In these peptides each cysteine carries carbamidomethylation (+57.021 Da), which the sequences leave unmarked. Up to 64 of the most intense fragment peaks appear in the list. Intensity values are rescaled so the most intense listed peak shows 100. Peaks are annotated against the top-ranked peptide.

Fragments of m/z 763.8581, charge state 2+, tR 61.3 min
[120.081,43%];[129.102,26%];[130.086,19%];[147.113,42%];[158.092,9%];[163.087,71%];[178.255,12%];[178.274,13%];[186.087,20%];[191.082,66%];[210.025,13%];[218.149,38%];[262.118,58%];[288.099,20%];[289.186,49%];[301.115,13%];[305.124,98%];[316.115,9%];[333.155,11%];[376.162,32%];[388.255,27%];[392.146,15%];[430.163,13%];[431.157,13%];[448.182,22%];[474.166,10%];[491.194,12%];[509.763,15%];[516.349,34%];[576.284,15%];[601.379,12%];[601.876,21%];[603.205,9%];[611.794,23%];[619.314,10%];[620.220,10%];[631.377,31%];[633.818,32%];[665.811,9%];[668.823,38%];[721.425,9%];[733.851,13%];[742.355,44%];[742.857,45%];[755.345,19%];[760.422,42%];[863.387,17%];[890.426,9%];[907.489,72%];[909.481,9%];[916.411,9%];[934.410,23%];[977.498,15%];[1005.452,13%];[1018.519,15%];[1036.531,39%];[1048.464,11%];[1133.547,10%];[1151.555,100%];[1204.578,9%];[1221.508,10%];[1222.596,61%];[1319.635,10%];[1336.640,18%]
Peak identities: 147.113 -> y1, 218.149 -> y2, 289.186 -> y3, 388.255 -> y4, 516.349 -> y5, 631.377 -> y6, 760.422 -> y7, 907.489 -> y8, 1036.531 -> y9, 1151.555 -> y10, 576.284 -> y10++, 1222.596 -> y11, 1336.640 -> y12, 668.823 -> y12++, 191.082 -> b1, 305.124 -> b2, 376.162 -> b3, 491.194 -> b4, 129.102 -> y1-H2O, 130.086 -> y1-NH3, 1018.519 -> y9-H2O, 509.763 -> y9-H2O++, 1133.547 -> y10-H2O, 1204.578 -> y11-H2O, 288.099 -> b2-NH3, 474.166 -> b4-NH3, 603.205 -> b5-NH3, 1221.508 -> b10-NH3, 163.087 -> a1, 755.345 -> parent-NH3++, 158.092 -> NA-CO internal, 186.087 -> NA internal, 301.115 -> NAD internal, 316.115 -> ADE internal, 392.146 -> DEF internal, 120.081 -> immonium F
Suggested sequence: [Carbamyl]-FNADEFEDKVAAK
ID confidence: 80%
Competing matches: anything else (20%)
Measured neutral mass: 1525.702 Da

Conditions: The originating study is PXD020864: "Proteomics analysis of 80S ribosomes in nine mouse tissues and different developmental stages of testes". Organism: Mus musculus. Sample details: material: testis; time: adult; extract: 80S ribosome (monosome) proteins. Protein cleavage by trypsin. Fragmentation: HCD; instrument: Orbitrap Fusion Lumos.